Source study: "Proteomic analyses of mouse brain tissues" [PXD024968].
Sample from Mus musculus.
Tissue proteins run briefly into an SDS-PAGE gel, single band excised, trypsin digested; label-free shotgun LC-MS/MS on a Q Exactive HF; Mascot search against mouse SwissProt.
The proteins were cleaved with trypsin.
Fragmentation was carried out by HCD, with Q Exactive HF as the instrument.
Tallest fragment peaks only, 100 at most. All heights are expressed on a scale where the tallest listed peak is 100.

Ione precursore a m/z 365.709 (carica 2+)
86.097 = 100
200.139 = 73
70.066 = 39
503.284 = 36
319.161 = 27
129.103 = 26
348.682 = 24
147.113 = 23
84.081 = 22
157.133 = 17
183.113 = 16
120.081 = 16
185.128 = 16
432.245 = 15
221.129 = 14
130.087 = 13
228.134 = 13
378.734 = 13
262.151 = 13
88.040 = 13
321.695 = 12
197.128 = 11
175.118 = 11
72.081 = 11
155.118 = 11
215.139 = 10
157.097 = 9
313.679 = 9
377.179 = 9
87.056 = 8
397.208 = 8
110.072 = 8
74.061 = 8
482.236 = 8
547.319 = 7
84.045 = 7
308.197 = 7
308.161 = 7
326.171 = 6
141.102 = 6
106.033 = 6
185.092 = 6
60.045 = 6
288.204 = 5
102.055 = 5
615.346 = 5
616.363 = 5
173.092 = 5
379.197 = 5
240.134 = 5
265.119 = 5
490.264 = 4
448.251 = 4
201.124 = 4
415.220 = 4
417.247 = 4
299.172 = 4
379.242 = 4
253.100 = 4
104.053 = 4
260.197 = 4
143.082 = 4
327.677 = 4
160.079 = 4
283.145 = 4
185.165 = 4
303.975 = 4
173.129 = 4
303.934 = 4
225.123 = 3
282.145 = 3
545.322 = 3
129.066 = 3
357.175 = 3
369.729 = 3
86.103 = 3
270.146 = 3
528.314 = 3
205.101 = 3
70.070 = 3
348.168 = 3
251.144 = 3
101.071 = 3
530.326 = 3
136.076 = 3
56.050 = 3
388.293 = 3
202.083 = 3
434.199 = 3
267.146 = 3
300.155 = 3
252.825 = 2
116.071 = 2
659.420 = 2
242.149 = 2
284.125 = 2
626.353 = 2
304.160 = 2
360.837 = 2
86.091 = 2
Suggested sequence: NLALGDK (0.95)
Modified residues: none; Chemical formula: C31H55N9O11; Theoretical neutral mass: 729.4021 Da; Explained intensity: 43%; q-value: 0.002; Residues whose order the peaks leave open: G5-D6
What each peak is: 84.081 imm(K-NH3), 86.097 imm(L/I), 87.056 a1, 88.040 imm(D), 129.103 y1-H2O, 130.087 y1-NH3, 147.113 y1, 200.139 a2, 228.134 b2, 242.149 internal-ALG, 282.145 b3-NH3, 299.172 b3, 319.161 y3, 357.175 internal-ALGD, 415.220 y4-NH3, 432.245 y4, 503.284 y5, 616.363 y6